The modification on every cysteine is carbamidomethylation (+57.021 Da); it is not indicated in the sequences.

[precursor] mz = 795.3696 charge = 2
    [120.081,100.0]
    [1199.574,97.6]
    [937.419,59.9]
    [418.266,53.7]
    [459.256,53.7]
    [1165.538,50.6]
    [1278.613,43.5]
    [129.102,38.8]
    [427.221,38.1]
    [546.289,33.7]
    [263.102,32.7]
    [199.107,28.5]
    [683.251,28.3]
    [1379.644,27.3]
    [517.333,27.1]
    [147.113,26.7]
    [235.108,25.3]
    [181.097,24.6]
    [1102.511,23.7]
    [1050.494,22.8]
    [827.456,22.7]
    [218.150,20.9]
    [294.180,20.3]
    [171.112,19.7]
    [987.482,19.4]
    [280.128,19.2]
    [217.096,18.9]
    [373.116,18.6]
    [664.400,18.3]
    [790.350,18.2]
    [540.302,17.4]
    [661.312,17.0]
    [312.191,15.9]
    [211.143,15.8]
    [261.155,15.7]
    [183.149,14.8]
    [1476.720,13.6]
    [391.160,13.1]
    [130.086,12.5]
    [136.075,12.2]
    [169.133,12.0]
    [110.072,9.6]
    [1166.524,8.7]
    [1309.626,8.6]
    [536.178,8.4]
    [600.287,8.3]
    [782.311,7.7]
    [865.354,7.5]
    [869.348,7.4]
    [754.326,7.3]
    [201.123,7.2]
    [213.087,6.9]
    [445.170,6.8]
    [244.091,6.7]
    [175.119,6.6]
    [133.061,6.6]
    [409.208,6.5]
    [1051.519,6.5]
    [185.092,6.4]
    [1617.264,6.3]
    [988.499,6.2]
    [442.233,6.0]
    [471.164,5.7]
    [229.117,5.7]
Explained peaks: y1 +K = 147.113 | y2 +A = 218.150 | y4 +SL = 418.266 | y5 +V = 517.333 | y6 +F = 664.400 | y7 +Y = 827.456 | y8 +C = 987.482 | y9 +D = 1102.511 | y10 +P = 1199.574 | y10++ = 600.287 | b2 +FD = 263.102 | b3 +Q = 391.160 | y1-H2O = 129.102 | y1-NH3 = 130.086 | y2-NH3 = 201.123 | y11-H2O = 1309.626 | a2 = 235.108 | internal PDC = 373.116 | internal PDCY = 536.178 | internal PDCYF = 683.251 | internal PDCYFV = 782.311 | immonium F = 120.081 | immonium Y = 136.075
Candidates, best first:
1. FDQPDCYFVSLAK (near certain)
Chemical formula: C73H104N16O22S
Precursor mass error: +0.9 ppm
Intensity explained: 47%
Bonds covered: 10 of 12
Source protein: Kynurenine--oxoglutarate transaminase 3-like (LOC724811, A0A7M7L3I9)
Residues: 327-339
Taxon: Apis mellifera
Order not shown by the fragments: F1-D2, S10-L11
Probably mixed in: IPTIDLFEDSPTNK, 2+, precursor 795.41. Ions: b2 = 211.143 | y2 = 261.155 | b3 = 312.191 | y4 = 459.256 | b5 = 540.302 | y5 = 546.289 | y6 = 661.312 | y7 = 790.350 | y8 = 937.419 | y10 = 1165.538 | y11 = 1278.613 | y13 = 1476.720

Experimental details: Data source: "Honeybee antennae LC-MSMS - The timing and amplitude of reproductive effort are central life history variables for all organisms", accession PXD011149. Origin (species): Apis mellifera. Enzyme: trypsin. For these measurements the instrument was Q Exactive.